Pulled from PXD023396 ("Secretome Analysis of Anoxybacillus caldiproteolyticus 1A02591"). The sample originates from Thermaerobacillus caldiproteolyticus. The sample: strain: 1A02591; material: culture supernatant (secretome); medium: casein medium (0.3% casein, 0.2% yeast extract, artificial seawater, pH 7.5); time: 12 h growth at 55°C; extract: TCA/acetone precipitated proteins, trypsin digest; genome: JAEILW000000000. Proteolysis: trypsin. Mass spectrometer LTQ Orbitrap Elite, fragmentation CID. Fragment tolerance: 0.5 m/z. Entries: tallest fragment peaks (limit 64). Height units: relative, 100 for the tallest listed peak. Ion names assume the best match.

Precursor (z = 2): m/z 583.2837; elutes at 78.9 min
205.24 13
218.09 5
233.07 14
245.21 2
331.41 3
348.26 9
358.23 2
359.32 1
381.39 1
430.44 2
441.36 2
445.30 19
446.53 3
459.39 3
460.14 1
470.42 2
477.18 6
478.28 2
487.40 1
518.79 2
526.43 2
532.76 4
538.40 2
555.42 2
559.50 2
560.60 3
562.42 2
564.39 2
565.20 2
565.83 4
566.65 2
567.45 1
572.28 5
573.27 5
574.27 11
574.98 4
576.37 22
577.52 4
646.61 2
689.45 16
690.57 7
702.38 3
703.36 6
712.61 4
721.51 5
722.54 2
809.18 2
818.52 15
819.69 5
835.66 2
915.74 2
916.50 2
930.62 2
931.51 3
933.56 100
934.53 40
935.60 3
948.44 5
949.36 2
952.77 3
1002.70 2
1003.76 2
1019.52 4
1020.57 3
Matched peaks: 218.09: y2 +AK | 331.41: y3 +I | 445.30: y4 +N | 576.37: y5 +M | 689.45: y6 +L | 818.52: y7 +E | 933.56: y8 +D | 532.76: y9++ +M | 233.07: b2 +TM | 348.26: b3 +D | 477.18: b4 +E | 948.44: b8 | 1019.52: b9 +A | 572.28: b5-H2O | 703.36: b6-H2O | 931.51: b8-NH3 | 205.24: a2 | 574.27: precursor-H2O++ | 478.28: b4 isotope | 577.52: y5 isotope | 690.57: y6 isotope | 819.69: y7 isotope | 934.53: y8 isotope | 949.36: b8 isotope | 1020.57: b9 isotope
Leading candidate: TMDELMNIAK - 99%
Calculated mass: 1164.5519 Da | Precursor error: +0.8 ppm | Backbone bonds with an ion: 9 of 9 | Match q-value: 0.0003 | Protein: Maltodextrin-binding protein (HNR31_001640, A0A7W0C064) | Residues: 171-180 | Observed mass: 1164.553 Da | Residues whose order the peaks leave open: none